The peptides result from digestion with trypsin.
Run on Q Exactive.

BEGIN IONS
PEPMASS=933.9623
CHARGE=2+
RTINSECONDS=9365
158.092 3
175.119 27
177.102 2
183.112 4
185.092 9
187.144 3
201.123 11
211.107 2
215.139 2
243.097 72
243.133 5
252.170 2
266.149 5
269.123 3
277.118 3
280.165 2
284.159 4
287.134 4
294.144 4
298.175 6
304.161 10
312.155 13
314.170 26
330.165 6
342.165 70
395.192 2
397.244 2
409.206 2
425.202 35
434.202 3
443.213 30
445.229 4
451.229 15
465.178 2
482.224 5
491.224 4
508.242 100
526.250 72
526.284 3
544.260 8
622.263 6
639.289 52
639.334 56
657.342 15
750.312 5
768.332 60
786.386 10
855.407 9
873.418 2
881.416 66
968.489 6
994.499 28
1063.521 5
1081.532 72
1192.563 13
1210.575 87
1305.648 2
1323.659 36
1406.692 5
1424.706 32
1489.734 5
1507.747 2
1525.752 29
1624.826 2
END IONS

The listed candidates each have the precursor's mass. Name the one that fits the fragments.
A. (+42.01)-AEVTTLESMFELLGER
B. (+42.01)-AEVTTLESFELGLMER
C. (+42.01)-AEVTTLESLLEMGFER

Candidate C.

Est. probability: 99%
Assignments:
  158.092 y(1)-17
  175.119 y(1)
  183.112 int. VT-18
  187.144 int. TL-28
  201.123 int. VT
  215.139 int. TL
  243.097 b(2)
  243.133 int. LE
  277.118 int. FE
  287.134 y(2)-17
  304.161 y(2)
  312.155 int. EVT-18
  314.170 a(3)
  330.165 int. EVT
  342.165 b(3)
  425.202 b(4)-18
  434.202 y(3)-17
  443.213 b(4)
  445.229 int. TTLE
  451.229 y(3)
  465.178 int. EMGF
  491.224 y(4)-17
  526.250 b(5)-18
  544.260 b(5)
  622.263 y(5)-17
  639.289 y(5)
  639.334 b(6)-18
  657.342 b(6)
  768.332 y(6)
  786.386 b(7)
  855.407 b(8)-18
  873.418 b(8)
  881.416 y(7)
  968.489 b(9)-18
  994.499 y(8)
  1063.521 y(9)-18
  1081.532 y(9)
  1192.563 y(10)-18
  1210.575 y(10)
  1305.648 y(11)-18
  1323.659 y(11)
  1406.692 y(12)-18
  1424.706 y(12)
  1507.747 y(13)-18
  1525.752 y(13)
  1624.826 y(14)